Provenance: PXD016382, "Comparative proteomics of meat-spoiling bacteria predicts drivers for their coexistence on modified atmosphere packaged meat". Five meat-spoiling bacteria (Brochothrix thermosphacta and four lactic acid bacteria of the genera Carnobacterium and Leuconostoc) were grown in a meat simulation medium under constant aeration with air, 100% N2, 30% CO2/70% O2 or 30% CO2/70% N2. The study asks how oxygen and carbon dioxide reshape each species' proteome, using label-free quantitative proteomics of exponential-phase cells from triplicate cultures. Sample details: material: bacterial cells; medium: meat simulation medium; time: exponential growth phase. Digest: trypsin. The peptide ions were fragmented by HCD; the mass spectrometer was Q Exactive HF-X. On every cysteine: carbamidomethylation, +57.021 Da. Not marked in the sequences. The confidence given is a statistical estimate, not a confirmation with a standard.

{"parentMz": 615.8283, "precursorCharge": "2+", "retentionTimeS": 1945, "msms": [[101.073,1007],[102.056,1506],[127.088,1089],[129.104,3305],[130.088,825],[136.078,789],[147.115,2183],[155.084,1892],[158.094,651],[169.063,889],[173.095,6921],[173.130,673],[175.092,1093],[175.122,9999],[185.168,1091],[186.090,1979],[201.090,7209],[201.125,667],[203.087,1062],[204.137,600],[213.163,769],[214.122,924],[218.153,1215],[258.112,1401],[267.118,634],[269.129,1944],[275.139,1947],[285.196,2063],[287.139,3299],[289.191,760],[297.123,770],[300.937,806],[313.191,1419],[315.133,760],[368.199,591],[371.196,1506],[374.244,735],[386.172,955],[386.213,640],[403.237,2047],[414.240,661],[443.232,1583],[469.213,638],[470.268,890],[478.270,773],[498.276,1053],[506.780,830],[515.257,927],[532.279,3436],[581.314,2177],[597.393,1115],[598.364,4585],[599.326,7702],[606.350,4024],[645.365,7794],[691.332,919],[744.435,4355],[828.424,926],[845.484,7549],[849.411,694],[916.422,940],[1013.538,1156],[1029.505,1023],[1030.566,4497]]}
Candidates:
1) AEGQTVIENAAK (99%)
PTMs: none | Formula: C51H87N15O20 | Calculated mass: 1229.6252 Da | Precursor error: +13.7 ppm | Matched intensity: 58% | Backbone bonds with an ion: 10 of 11 | Protein match: UDP-N-acetylglucosamine 1-carboxyvinyltransferase (murAB, A0A1D2LBL5) | Measured neutral mass: 1229.642 Da
Peak labels: 645.365 y6, 845.484 y8, 201.090 b2, 173.095 a2, 1030.566 y10, 744.435 y7, 532.279 y5, 129.104 y1-H2O, 287.139 int(GQT), 147.115 y1, 403.237 y4, 186.090 int(GQ), 269.129 int(GQT-H2O), 102.056 Imm-E, 258.112 b3, 218.153 y2, 1013.538 y10-NH3, 185.168 int(VI-CO), 101.073 Imm-Q, 386.172 b4, 515.257 y5-NH3, 828.424 b8, 506.780 y10-H2O^2, 130.088 y1-NH3, 478.270 y9-H2O^2, 297.123 int(EGQ-H2O), 213.163 int(VI), 289.191 y3, 315.133 int(EGQ), 201.125 y2-NH3, 414.240 y8-H2O^2, 158.094 int(GQ-CO), 386.213 y4-NH3, 469.213 b5-H2O